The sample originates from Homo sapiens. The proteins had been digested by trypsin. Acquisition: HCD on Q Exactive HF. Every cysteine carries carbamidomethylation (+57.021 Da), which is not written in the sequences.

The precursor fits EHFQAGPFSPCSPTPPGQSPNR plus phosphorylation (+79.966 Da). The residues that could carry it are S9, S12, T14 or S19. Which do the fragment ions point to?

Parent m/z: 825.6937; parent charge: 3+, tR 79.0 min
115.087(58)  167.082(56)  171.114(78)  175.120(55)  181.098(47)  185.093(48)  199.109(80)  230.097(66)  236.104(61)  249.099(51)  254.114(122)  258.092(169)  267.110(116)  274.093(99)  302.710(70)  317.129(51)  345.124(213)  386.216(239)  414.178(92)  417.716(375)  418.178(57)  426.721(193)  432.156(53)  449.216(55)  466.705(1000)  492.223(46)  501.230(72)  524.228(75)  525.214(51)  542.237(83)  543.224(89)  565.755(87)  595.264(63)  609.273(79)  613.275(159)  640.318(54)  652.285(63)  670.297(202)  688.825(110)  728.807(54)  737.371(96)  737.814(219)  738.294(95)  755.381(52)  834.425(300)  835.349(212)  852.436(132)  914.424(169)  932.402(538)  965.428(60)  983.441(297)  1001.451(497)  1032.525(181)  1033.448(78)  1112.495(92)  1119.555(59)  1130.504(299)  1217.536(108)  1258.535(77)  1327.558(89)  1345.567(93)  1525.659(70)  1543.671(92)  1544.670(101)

There is a fit between y8^2 at 466.705, y7 at 835.349 and y8 at 932.402 and S19, and none between y8^2 at 466.705, y7 at 835.349 and y8 at 932.402 and T14. A modification at S19 accounts for y8^2 at 466.705, y8 at 932.402 and y10 at 1130.504, whereas one at S12 does not. Compatible with y8^2 at 466.705, y8 at 932.402 and b9 at 1001.451: S19. Not compatible: S9. Assigned site S19: EHFQAGPFSPCSPTPPGQS[+79.9663]PNR.

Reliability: 0.99
Assigned peaks:
* 466.705 = y8^2
* 932.402 = y8
* 1001.451 = b9
* 417.716 = y8-98^2
* 834.425 = y8-98
* 1130.504 = y10
* 983.441 = b9-18
* 386.216 = y3
* 737.814 = y13^2
* 345.124 = int. SPC
* 835.349 = y7
* 670.297 = b6
* 1032.525 = y10-98
* 258.092 = int. PC
* 914.424 = b8
* 613.275 = b5
* 267.110 = b2
* 688.825 = y13-98^2
* 1217.536 = y11
* 1544.670 = b14+i
* 737.371 = y7-98
* 738.294 = y6
* 1345.567 = b12
* 1543.671 = b14
* 414.178 = b3
* 1112.495 = y10-18
* 543.224 = int. PCSPT
* 1327.558 = b12-18
* 565.755 = y10^2
* 542.237 = b4
* 199.109 = int. PT
* 609.273 = y11^2
* 171.114 = int. PT-28
* 1033.448 = y9
* 1258.535 = b11
* 524.228 = b4-18
* 501.230 = b9^2
* 1525.659 = b14-18
* 230.097 = int. PC-28
* 595.264 = b5-18
* 652.285 = b6-18
* 1119.555 = y11-98
* 418.178 = y7^2
* 167.082 = int. SP-18
* 175.120 = y1
* 728.807 = y13-18^2
* 640.318 = y6-98
* 432.156 = int. SPCS
* 525.214 = b4-17
* 249.099 = b2-18
* 185.093 = int. SP
* 181.098 = int. PT-18
* 492.223 = b9-18^2